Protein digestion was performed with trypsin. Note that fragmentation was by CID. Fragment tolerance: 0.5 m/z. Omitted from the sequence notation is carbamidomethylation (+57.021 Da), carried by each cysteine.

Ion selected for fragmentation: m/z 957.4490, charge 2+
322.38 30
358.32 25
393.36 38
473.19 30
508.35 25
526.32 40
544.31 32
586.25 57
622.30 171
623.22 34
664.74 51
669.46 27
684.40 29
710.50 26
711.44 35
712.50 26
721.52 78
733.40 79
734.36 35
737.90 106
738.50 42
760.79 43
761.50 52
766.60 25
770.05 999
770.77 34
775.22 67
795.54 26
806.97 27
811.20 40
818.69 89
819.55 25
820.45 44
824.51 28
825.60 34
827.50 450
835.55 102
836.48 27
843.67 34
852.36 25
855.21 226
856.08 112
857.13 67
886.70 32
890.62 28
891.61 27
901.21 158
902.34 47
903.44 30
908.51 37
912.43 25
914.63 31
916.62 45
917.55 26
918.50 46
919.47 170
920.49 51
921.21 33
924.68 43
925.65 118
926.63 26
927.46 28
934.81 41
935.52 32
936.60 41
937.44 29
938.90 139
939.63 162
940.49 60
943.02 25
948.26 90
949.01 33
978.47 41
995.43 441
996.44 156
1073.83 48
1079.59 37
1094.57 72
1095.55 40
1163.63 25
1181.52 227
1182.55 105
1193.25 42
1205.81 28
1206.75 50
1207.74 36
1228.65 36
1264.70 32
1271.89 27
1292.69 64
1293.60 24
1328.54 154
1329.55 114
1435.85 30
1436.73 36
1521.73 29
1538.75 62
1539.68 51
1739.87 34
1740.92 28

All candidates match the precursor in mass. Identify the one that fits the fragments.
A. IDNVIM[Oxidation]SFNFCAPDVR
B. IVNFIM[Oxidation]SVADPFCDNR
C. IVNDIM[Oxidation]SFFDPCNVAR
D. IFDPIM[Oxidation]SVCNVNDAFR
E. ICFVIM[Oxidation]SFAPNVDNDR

Answer D: IFDPIM[Oxidation]SVCNVNDAFR. The b and y ion matches total 5 for A, 6 for B, 4 for C, 25 for D and 4 for E.

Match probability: 99%
Assignments:
393.36	y(3)
473.19	b(4)
508.35	y(4)
586.25	b(5)
622.30	y(5)
623.22	y(5) 13C
733.40	b(6)
734.36	b(6) 13C
770.05	y(13)++
820.45	b(7)
827.50	y(14)++
835.55	y(7)
836.48	y(7) 13C
901.21	y(15)++
919.47	b(8)
920.49	b(8) 13C
948.26	precursor-H2O++
978.47	y(8)-NH3
995.43	y(8)
996.44	y(8) 13C
1079.59	b(9)
1094.57	y(9)
1095.55	y(9) 13C
1163.63	y(10)-H2O
1181.52	y(10)
1182.55	y(10) 13C
1292.69	b(11)
1293.60	b(11) 13C
1328.54	y(11)
1329.55	y(11) 13C
1538.75	y(13)
1539.68	y(13) 13C
1739.87	b(15)
1740.92	b(15) 13C